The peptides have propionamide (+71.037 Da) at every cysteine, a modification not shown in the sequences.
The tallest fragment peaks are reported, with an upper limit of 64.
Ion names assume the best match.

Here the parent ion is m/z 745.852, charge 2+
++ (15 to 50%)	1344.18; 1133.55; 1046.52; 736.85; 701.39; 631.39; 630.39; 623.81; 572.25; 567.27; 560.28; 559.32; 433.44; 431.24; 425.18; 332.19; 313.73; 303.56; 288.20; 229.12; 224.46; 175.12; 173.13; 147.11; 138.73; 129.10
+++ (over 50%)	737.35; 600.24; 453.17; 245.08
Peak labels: y(1) at 147.11, y(3) at 332.19, y(5) at 559.32, y(9) at 1046.52, y(10) at 1133.55, y(10)++ at 567.27, y(11)++ at 623.81, b(2) at 245.08, y(1)-H2O at 129.10, precursor-H2O++ at 736.85, precursor-NH3++ at 737.35
First choice: EDLSDEDKLNNAK
ID confidence: high, 99%
PTMs: none | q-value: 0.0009 | Species: Bos taurus | Observed mass: 1489.689 Da | Stretches of unproven order: E1-D2, D5-K8, L9-N10, N11-A12

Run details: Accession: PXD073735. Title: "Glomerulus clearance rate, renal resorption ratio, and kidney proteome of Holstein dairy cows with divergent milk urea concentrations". The sample was prepared from Bos taurus. Conditions of this sample: strain: German Holstein; material: kidney cortex and medulla; medium: total mixed ration, 15% crude protein. The digesting enzyme was trypsin. MS/MS acquired on Q Exactive HF.